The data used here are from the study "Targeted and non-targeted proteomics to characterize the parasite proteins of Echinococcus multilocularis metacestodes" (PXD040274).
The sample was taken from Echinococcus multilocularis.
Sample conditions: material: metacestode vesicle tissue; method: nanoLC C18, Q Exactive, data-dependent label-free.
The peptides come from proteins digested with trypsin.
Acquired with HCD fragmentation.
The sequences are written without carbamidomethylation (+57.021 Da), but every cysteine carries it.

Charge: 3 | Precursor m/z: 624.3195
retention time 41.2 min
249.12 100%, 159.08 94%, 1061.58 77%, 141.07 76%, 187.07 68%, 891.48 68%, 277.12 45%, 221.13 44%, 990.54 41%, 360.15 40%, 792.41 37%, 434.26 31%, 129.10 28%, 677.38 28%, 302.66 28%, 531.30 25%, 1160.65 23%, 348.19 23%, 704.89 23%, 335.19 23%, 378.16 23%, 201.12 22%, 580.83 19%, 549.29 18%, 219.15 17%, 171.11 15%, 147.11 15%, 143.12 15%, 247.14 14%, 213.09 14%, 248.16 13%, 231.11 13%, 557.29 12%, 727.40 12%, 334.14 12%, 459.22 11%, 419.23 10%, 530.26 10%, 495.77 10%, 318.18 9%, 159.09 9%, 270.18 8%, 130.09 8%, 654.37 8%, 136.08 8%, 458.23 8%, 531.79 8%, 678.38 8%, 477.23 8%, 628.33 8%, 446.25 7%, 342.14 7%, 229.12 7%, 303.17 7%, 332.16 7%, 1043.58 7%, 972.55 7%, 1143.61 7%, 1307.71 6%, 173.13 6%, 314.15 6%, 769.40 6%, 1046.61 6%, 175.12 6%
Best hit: GEFETFVAVVDKDVSTK (confidence 0.99)
Mods: none; Monoisotopic mass: 1869.9360 Da; Cleavages seen: 15 of 16; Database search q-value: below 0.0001; Species: Echinococcus multilocularis; Neutral mass: 1869.937 Da; Residues the ladder does not order: G1-E2
Assignments:
249.12 100% internal-TF, 159.08 94% a2, 1061.58 77% y10, 141.07 76% none, 187.07 68% b2, 891.48 68% y8, 277.12 45% internal-EF, 221.13 44% internal-TF-CO, 990.54 41% y9, 360.15 40% internal-FET-H2O, 792.41 37% y7, 434.26 31% y4, 129.10 28% y1-H2O, 677.38 28% y6, 302.66 28% none, 531.30 25% y10^2+, 1160.65 23% y11, 348.19 23% internal-TFV, 704.89 23% y13^2+, 335.19 23% y3, 378.16 23% internal-FET, 201.12 22% none, 580.83 19% y11^2+, 549.29 18% y5, 219.15 17% internal-FV-CO, 171.11 15% internal-VA, 147.11 15% y1, 143.12 15% internal-VA-CO, 247.14 14% internal-FV, 213.09 14% none, 248.16 13% y2, 231.11 13% internal-TF-H2O, 557.29 12% none, 727.40 12% none, 334.14 12% b3, 459.22 11% none, 419.23 10% internal-TFVA, 530.26 10% none, 495.77 10% y9^2+, 318.18 9% internal-FVA, 159.09 9% none, 270.18 8% internal-VAV, 130.09 8% y1-NH3, 654.37 8% y12^2+, 136.08 8% none, 458.23 8% internal-VDKD, 531.79 8% none, 678.38 8% none, 477.23 8% internal-ETFV, 628.33 8% none, 446.25 7% y8^2+, 342.14 7% none, 229.12 7% none, 303.17 7% none, 332.16 7% none, 1043.58 7% y10-H2O, 972.55 7% y9-H2O, 1143.61 7% y11-NH3, 1307.71 6% y12, 173.13 6% none, 314.15 6% none, 769.40 6% y14^2+, 1046.61 6% none, 175.12 6% none